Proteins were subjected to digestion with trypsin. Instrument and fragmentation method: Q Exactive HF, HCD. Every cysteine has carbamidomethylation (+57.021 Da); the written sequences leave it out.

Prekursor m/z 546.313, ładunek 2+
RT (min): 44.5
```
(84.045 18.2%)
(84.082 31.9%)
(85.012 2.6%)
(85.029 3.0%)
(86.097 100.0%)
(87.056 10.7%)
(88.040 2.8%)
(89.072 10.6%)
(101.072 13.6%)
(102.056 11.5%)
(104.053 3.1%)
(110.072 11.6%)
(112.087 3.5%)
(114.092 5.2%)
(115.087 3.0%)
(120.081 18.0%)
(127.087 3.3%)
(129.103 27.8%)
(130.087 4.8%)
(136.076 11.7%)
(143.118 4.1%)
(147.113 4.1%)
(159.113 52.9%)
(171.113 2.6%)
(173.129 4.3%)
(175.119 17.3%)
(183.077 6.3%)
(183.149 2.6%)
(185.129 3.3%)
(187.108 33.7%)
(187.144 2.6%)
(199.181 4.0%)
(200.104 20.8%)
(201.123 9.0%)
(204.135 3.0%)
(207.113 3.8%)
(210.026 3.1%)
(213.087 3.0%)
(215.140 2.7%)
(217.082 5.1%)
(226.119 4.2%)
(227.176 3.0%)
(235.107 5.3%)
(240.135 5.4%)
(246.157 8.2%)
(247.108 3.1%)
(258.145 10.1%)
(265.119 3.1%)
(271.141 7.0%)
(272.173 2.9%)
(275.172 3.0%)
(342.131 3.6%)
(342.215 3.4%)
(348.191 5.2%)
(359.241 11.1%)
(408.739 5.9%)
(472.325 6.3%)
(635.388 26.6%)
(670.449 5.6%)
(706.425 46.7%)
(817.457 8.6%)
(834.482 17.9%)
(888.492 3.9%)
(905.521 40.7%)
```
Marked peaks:
| m/z | ion |
|---|---|
| 175.119 | y1 +R |
| 246.157 | y2 +A |
| 359.241 | y3 +L |
| 472.325 | y4 +L |
| 635.388 | y5 +Y |
| 706.425 | y6 +A |
| 834.482 | y7 +Q |
| 905.521 | y8 +A |
| 187.108 | b2 +SV |
| 258.145 | b3 +A |
| 342.215 | y3-NH3 |
| 817.457 | y7-NH3 |
| 888.492 | y8-NH3 |
| 240.135 | b3-H2O |
| 159.113 | a2 |
| 143.118 | int. VA-CO |
| 171.113 | int. VA |
| 185.129 | int. LA |
| 199.181 | int. LL-CO |
| 200.104 | int. AQ |
| 207.113 | int. AY-CO |
| 227.176 | int. LL |
| 235.107 | int. AY |
| 271.141 | int. AQA |
| 348.191 | int. AYL |
| 84.045 | immonium Q-NH3 |
| 86.097 | immonium L/I |
| 101.072 | immonium Q |
| 112.087 | immonium R-NH3 |
| 136.076 | immonium Y |
Best candidate: SVAQAYLLAR
Assignment confidence: secure
Monoisotopic mass: 1090.6135 Da | Precursor neutral mass: 1090.611 Da | Order not fixed by the main ion series: S1-V2